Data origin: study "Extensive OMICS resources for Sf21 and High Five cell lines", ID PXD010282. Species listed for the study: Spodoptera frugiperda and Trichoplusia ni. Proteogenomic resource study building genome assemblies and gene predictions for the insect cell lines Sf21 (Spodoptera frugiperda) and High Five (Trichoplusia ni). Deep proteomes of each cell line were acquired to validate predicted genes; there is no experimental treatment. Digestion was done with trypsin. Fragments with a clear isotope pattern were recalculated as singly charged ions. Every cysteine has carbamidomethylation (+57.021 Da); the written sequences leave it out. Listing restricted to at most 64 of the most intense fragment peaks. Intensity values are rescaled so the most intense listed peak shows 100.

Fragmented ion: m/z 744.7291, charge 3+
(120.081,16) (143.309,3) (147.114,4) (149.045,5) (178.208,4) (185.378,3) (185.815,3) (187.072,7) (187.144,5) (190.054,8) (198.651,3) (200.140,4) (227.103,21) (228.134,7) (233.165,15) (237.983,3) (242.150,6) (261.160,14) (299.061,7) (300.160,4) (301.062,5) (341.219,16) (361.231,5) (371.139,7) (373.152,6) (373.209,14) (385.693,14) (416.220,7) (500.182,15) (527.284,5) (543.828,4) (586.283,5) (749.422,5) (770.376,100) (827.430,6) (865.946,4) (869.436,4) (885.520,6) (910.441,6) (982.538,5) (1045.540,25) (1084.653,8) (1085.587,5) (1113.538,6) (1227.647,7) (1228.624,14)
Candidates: {"NLLPNEPFPEVLVPQEPSGR": 0.90}
Mods: none | Formula: C101H158N26O31 | Precursor mass error: +3.1 ppm | Intensity explained: 39% | Bonds covered: 6 of 19 | Stretches of unproven order: N1-L2, P4-V11, P14-E16, P17-R20
Explained peaks:
mz,ion
120.081,Imm-F
200.140,a2
228.134,b2
341.219,b3
385.693,y7²⁺
416.220,y4
770.376,y7
869.436,y8
982.538,y9